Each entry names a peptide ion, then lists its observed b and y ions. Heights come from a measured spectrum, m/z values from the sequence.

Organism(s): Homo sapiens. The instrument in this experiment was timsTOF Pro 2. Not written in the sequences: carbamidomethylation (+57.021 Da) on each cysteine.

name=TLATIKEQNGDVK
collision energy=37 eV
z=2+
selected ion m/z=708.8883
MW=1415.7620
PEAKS
(286.18, 100) "b3"
(628.40, 93) "b6"
(246.18, 81) "y2"
(757.45, 72) "b7"
(387.22, 72) "b4"
(1171.60, 65) "b11"
(917.47, 61) "y8"
(1030.55, 53) "y9"
(1202.64, 51) "y11"
(789.37, 48) "y7"
(660.33, 42) "y6"
(999.55, 35) "b9"
(1131.60, 26) "y10"

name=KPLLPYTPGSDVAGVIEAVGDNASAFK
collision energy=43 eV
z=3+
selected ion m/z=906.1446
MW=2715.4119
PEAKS
(979.48, 100) "y10"
(454.73, 97) "y9^2"
(611.31, 94) "y12^2"
(869.47, 82) "b17^2"
(809.38, 79) "y8"
(585.31, 66) "b11^2"
(698.88, 64) "b14^2"
(670.37, 62) "b13^2"
(634.85, 60) "b12^2"
(452.32, 57) "b4"
(637.33, 55) "y6"
(1221.61, 53) "y12"
(748.41, 51) "b15^2"
(904.99, 48) "b18^2"
(1097.57, 48) "b22^2"
(452.25, 47) "y4"
(813.49, 45) "b7"
(294.18, 41) "y2"
(804.95, 40) "b16^2"
(1108.53, 36) "y11"
(908.45, 34) "y9"
(1396.75, 34) "b14"
(1377.70, 33) "y14"
(1339.73, 32) "b13"
(752.36, 32) "y7"
(1495.82, 32) "b15"
(1054.59, 28) "b10"
(1169.62, 26) "b11"
(1268.69, 23) "b12"
(365.22, 13) "y3"

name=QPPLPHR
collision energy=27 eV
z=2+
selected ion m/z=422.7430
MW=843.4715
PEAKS
(409.23, 100) "y3"
(619.37, 99) "y5"
(522.31, 47) "y4"
(312.18, 31) "y2"
(716.42, 15) "y6"